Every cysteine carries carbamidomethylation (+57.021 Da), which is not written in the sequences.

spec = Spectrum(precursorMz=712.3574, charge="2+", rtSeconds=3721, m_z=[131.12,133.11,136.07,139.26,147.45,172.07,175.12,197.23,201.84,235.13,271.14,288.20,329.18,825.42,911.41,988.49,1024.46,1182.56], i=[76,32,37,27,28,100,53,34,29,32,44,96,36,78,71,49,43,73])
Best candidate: IQSALSYEEDLR - 0.90
Formula: C61H98N16O23
Monoisotopic mass: 1422.6991 Da
Precursor error: +0.8 ppm
Cleavages seen: 5 of 11
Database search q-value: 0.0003
Order not shown by the fragments: I1-Q2, A4-L5, S6-D10
Fragment annotation:
136.07 imm Y
175.12 y1
288.20 y2
329.18 b3
911.41 y7
1182.56 y10

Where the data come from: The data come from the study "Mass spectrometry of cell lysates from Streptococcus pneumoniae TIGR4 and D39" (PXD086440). The study covers Streptococcus pneumoniae TIGR4 and Streptococcus pneumoniae D39. Cell lysates of Streptococcus pneumoniae strains TIGR4, a TIGR4 prp deletion mutant and D39 were fractionated by size-exclusion chromatography to identify an unknown protease. Protein bands from SDS-PAGE of the collected fractions were excised and identified by LC-MS/MS. Sample conditions: strain: TIGR4; genotype: wild type; material: cell lysate; extract: size-exclusion fractions 4-5, >10 kDa, SDS-PAGE band. Protein digestion was performed with trypsin. Acquired on Q Exactive HF.